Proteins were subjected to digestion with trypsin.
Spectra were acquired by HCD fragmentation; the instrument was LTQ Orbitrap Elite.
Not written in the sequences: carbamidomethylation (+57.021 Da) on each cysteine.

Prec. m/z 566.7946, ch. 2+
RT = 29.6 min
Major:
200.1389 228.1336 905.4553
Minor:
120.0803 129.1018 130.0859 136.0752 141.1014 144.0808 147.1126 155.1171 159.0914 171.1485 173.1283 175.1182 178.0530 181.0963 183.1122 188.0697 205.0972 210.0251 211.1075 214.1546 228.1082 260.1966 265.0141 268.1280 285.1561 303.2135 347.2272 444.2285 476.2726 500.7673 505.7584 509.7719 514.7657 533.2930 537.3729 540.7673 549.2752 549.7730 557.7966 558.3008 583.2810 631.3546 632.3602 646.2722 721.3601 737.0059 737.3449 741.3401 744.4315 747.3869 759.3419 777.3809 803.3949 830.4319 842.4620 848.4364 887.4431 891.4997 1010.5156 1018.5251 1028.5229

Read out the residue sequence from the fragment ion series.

For the precursor at m/z 566.7946 in charge state 2+, the neutral mass is 1131.575 Da.

y fragments, read from the C-terminus, starting with one water and one proton (19.018):
y1 147.1126: +128.0948 = K
y2 260.1966: +113.0840 = L/I
y3 347.2272: +87.0306 = S
y4 476.2726: +129.0454 = E
y5 533.2930: +57.0204 = G
y6 632.3602: +99.0672 = V
y7 747.3869: +115.0267 = D
y8 848.4364: +101.0495 = T
y9 905.4553: +57.0189 = G
MH+ - last y ion: 227.13 = a gap, perhaps A + R, or L/I + N, or Q + V

b series from the N-terminal end, starting value H+ (1.007):
b2 228.1336: +227.1263 = a gap, perhaps A + R, or L/I + N, or Q + V
b3 285.1561: +57.0225 = G

Partial sequence: {227.1263}GTDVGESLK. L stands for leucine or isoleucine, which have the same mass.

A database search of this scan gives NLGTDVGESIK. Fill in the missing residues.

The gap of 227.1263 is NL, calculated 227.127.
Whole peptide: calculated 1131.577 Da, measured 1131.575.

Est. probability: 99%
What each peak is:
- y9, 905.4553
- a2, 200.1389
- b2, 228.1336
- y6, 632.3602
- y8, 848.4364
- y7, 747.3869
- y5, 533.2930
- y9-18, 887.4431
- y3, 347.2272
- y1, 147.1126
- y10-18^2, 500.7673
- precursor-18^2, 557.7966
- y1-18, 129.1018
- y9-18^2, 444.2285
- b2-17, 211.1075
- b3, 285.1561
- y2, 260.1966
- b3-17, 268.1280
- y4, 476.2726
- y8-18, 830.4319
- y10^2, 509.7719
- y1-17, 130.0859